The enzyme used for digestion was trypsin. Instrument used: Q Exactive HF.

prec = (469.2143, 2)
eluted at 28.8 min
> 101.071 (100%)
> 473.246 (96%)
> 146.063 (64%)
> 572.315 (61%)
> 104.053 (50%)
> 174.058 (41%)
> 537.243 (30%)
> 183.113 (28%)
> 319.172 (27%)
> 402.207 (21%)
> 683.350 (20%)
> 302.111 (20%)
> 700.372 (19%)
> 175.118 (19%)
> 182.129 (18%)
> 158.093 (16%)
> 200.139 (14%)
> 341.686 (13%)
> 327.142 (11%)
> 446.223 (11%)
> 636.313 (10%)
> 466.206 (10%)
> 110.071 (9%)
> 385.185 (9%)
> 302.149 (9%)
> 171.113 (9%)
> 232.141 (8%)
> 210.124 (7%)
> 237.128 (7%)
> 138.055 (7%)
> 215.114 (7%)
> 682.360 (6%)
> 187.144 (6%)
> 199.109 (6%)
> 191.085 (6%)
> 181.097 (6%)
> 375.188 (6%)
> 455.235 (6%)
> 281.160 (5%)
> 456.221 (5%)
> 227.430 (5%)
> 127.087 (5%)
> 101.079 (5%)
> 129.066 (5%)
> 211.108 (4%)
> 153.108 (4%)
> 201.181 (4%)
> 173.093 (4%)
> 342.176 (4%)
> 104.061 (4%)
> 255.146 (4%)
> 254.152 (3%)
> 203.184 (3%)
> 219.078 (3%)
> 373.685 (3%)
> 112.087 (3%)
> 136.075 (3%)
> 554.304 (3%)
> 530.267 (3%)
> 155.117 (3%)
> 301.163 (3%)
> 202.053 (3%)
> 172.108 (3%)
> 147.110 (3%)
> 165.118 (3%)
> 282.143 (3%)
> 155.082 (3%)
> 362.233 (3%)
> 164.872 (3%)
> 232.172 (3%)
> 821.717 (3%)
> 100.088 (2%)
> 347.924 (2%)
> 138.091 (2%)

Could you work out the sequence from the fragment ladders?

Precursor m/z 469.2143, charge 2+, neutral mass 936.414 Da.

y ions in order from the C-terminus, measured from water plus a proton (19.018):
y1 175.118: +156.100 = R
y2 232.141: +57.023 = G
y3 319.172: +87.031 = S
y4 466.206: +147.034 = M(+15.99)
y5 537.243: +71.037 = A
y6 636.313: +99.070 = V
Final y -> MH+: 301.11 = a gap that fits D + W (order open)

Partial sequence: {301.11}VAM[+15.9949]SGR.

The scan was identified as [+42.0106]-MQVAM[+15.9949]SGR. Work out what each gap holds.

Gap 301.11 -> [+42.0106]-MQ (301.110)
Peptide mass: 936.416 Da (calculated).

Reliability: 0.99
Ion assignments:
  101.071 Q immonium
  104.053 M immonium
  112.087 R-NH3 immonium
  146.063 a1+
  158.093 y1-NH3+
  174.058 b1+
  175.118 y1+
  215.114 y2-NH3+
  232.141 y2+
  301.163 y3-H2O+
  302.149 y3-NH3+
  319.172 y3+
  373.685 y7-H2O++
  402.207 y4-CH4SO+
  466.206 y4+
  473.246 y5-CH4SO+
  537.243 y5+
  572.315 y6-CH4SO+
  636.313 y6+
  700.372 y7-CH4SO+